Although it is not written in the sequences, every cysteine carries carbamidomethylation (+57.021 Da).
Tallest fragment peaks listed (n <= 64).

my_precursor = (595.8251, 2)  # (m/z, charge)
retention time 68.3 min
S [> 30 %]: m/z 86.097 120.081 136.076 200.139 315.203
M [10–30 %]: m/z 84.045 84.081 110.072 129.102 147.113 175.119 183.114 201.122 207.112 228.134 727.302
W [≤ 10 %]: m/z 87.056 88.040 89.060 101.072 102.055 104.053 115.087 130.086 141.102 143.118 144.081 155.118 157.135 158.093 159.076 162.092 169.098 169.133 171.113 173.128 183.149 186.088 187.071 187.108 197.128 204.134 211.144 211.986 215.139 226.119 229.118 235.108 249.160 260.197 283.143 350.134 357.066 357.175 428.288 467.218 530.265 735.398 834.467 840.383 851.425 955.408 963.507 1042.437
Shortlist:
1. NIEVGYSLPAK - almost certain
Modifications: none; Theoretical neutral mass: 1189.6343 Da; Precursor error: +1.1 ppm; Share of listed intensity explained: 54%; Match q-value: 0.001; Residues the ladder does not order: N1-I2, G5-S7, P9-A10
Matched peaks:
ion	m/z
immonium E-H2O	84.045
immonium K-NH3	84.081
immonium L/I	86.097
a1	87.056
immonium E	102.055
y1-H2O	129.102
y1-NH3	130.086
immonium Y	136.076
internal-PA-CO	141.102
y1	147.113
internal-PA	169.098
internal-LP-CO	183.149
a2	200.139
y2-NH3	201.122
internal-LP	211.144
b2	228.134
internal-EV	229.118
y5-H2O++	249.160
y3	315.203
b3	357.175
y4	428.288
y7	735.398
y8	834.467
y9	963.507

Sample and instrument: Recorded for this sample: organism: human gut metagenome; material: feces. Digestion protease: trypsin. The peptides were measured on Q Exactive HF.